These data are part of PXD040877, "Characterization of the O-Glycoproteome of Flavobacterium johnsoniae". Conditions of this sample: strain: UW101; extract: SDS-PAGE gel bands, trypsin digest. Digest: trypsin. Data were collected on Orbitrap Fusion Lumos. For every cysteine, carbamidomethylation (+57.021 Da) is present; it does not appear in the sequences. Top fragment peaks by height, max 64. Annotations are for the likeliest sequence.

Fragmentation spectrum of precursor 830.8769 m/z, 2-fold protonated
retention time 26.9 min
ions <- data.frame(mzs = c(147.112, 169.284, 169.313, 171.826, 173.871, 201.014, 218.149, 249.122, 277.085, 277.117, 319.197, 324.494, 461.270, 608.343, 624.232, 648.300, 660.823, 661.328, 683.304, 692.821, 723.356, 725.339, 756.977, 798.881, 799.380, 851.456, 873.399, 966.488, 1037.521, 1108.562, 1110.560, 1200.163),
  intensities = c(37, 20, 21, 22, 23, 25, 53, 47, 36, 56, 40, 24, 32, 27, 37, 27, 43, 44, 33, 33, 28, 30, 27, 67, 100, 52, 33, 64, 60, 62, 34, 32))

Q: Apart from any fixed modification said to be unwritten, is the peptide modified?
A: Yes. Reportable: oxidation on M3.

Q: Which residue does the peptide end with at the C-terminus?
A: The residue is lysine (K).

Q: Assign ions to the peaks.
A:
y1: 147.112
y2: 218.149
y3: 319.197
y5: 461.270
y6: 608.343
y7: 723.356
y8: 851.456
y9: 966.488
y10: 1037.521
y11: 1108.562
y13²⁺: 692.821
b2: 277.117
b5: 624.232
y13-CH4SO²⁺: 660.823
a2: 249.122
parent-CH4SO²⁺: 798.881
int. EM[+15.9949]: 277.085
y13-CH4SO²⁺+i: 661.328
parent-CH4SO²⁺+i: 799.380

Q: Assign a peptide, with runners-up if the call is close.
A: FEM[+15.9949]EAADKDFAATAK
How sure: very strong, 99%
Other possibilities: none in contention